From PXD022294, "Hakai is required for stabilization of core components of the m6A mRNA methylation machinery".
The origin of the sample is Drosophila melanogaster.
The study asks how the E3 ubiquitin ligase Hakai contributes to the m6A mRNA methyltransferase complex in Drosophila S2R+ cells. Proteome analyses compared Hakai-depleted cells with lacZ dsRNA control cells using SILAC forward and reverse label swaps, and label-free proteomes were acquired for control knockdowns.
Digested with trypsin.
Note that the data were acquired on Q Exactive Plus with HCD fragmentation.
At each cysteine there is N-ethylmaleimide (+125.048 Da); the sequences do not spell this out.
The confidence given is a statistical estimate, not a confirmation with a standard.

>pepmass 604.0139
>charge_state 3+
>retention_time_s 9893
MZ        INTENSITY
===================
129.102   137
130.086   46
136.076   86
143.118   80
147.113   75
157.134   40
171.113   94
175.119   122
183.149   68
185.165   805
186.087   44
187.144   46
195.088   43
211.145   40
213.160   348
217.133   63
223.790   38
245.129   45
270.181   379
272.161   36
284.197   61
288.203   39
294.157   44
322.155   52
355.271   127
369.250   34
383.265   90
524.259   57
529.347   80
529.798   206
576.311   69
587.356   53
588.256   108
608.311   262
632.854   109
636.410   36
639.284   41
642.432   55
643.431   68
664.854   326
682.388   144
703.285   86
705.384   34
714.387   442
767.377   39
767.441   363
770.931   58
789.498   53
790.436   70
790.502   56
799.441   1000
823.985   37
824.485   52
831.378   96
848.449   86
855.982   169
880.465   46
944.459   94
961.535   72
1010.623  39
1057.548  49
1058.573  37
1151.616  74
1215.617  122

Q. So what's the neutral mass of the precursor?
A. M = (m/z − 1.00728) × 3 = 1809.020 Da.

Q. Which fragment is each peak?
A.
175.119 → y1
322.155 → y2
588.256 → y4
703.285 → y5
831.378 → y6
944.459 → y7
1057.548 → y8
1215.617 → y10
608.311 → y10^2
664.854 → y11^2
714.387 → y12^2
770.931 → y13^2
799.441 → y14^2
855.982 → y15^2
213.160 → b2
270.181 → b3
383.265 → b4
524.259 → y4-CH4SO
639.284 → y5-CH4SO
767.377 → y6-CH4SO
880.465 → y7-CH4SO
1151.616 → y10-CH4SO
576.311 → y10-CH4SO^2
632.854 → y11-CH4SO^2
682.388 → y12-CH4SO^2
705.384 → y12-H2O^2
767.441 → y14-CH4SO^2
790.436 → y14-H2O^2
823.985 → y15-CH4SO^2
185.165 → a2
355.271 → a4
143.118 → internal LG-CO
171.113 → internal LG
272.161 → internal LGT
284.197 → internal LGI
824.485 → y15-CH4SO^2 13C

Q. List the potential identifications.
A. VLGIVLGTLIKDHEM[+15.9949]R (0.99)

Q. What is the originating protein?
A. Not1, isoform H (Not1, A0A0B4LEZ3), residues 2090 to 2105; it is shared, with other genes numbering 1.

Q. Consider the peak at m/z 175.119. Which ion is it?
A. Ion y1 is the peak at m/z 175.119: the last residue (R), charge 1+.

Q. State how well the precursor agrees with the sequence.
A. The calculated m/z is 604.0134, so the error is +0.9 ppm.

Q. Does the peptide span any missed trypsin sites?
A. The chain stayed uncut after K11, which makes 1.